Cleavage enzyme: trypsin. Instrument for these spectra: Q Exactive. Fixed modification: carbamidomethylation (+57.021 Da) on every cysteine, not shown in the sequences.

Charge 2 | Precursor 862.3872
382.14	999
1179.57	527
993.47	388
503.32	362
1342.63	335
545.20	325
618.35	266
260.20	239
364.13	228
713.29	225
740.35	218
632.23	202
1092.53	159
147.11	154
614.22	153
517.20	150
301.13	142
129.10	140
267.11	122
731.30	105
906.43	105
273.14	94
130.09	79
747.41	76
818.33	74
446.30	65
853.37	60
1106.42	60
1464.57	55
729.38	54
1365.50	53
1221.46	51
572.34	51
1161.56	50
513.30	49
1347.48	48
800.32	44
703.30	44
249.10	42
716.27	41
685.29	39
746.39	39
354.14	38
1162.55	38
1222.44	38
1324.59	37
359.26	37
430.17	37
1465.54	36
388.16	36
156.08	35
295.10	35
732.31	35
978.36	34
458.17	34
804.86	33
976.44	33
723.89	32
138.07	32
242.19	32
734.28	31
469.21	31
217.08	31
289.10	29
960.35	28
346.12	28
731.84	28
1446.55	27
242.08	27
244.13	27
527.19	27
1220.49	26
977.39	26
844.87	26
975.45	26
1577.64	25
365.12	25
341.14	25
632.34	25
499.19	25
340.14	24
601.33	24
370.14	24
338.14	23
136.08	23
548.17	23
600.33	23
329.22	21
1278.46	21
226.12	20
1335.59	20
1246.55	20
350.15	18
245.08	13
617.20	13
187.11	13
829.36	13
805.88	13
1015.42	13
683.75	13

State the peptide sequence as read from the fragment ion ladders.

The 2+ precursor at m/z 862.3872 corresponds to a neutral mass of 1722.760 Da.

From a start of water plus a proton (19.018), the y ions read from the C-terminal end:
y1 147.11: +128.09 = K
y2 260.20: +113.09 = L/I
y3 359.26: +99.06 = V
y4 446.30: +87.04 = S
y5 503.32: +57.02 = G
y6 618.35: +115.03 = maybe D
y8 906.43: +288.08 = a mass that would fit C(+57.02) + Q
y9 993.47: +87.04 = S
y10 1092.53: +99.06 = V
y11 1179.57: +87.04 = S
y12 1342.63: +163.06 = Y
Remainder from the last y ion to MH+: 381.14 = an unresolved gap

b ladder, read from the N-terminal end, beginning with a proton (1.007):
b2 245.08: +244.07 = a mass that would fit D + E, or M(+15.99) + P
b3 382.14: +137.06 = H
b4 545.20: +163.06 = Y
b5 632.23: +87.03 = S
b6 731.30: +99.07 = V
b7 818.33: +87.03 = S
b8 978.36: +160.03 = C(+57.02)
b9 1106.42: +128.06 = Q
b10 1221.46: +115.04 = maybe D
b12 1365.50: +144.04 = a mass that would fit G + S
b13 1464.57: +99.07 = V
b14 1577.64: +113.07 = L/I
(MH+ - H2O) less the final b ion: 128.12 = K

Combined: [244.07]HYSVSCQ[115.04]GSVLK. These steps give only the mass of each gap. Leu and Ile weigh the same, so both are written L.

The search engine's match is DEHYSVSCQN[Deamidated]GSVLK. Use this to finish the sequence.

244.07 Da is DE, whose residues add up to 244.070.
115.04 Da is N[Deamidated], whose residues add up to 115.027.
The peptide's calculated mass is 1722.752 Da.

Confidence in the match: firm
Peak identities:
- 147.11: y1
- 260.20: y2
- 359.26: y3
- 446.30: y4
- 503.32: y5
- 618.35: y6
- 906.43: y8
- 993.47: y9
- 1092.53: y10
- 1179.57: y11
- 1342.63: y12
- 740.35: y13 2+
- 804.86: y14 2+
- 245.08: b2
- 382.14: b3
- 545.20: b4
- 632.23: b5
- 731.30: b6
- 818.33: b7
- 978.36: b8
- 1106.42: b9
- 1221.46: b10
- 1365.50: b12
- 1464.57: b13
- 1577.64: b14
- 129.10: y1-H2O
- 130.09: y1-NH3
- 242.19: y2-H2O
- 600.33: y6-H2O
- 729.38: y7-NH3
- 976.44: y9-NH3
- 1161.56: y11-H2O
- 1162.55: y11-NH3
- 731.84: y13-NH3 2+
- 364.13: b3-H2O
- 527.19: b4-H2O
- 614.22: b5-H2O
- 713.29: b6-H2O
- 800.32: b7-H2O
- 960.35: b8-H2O
- 1347.48: b12-H2O
- 1446.55: b13-H2O
- 217.08: a2
- 354.14: a3
- 517.20: a4
- 853.37: parent-H2O 2+
- 187.11: internal-SV
- 226.12: internal-GSV-H2O
- 244.13: internal-GSV
- 249.10: internal-EH-H2O
- 267.11: internal-EH
- 273.14: internal-HY-CO
- 289.10: internal-CQ
- 301.13: internal-HY
- 430.17: internal-EHY
- 136.08: Imm-Y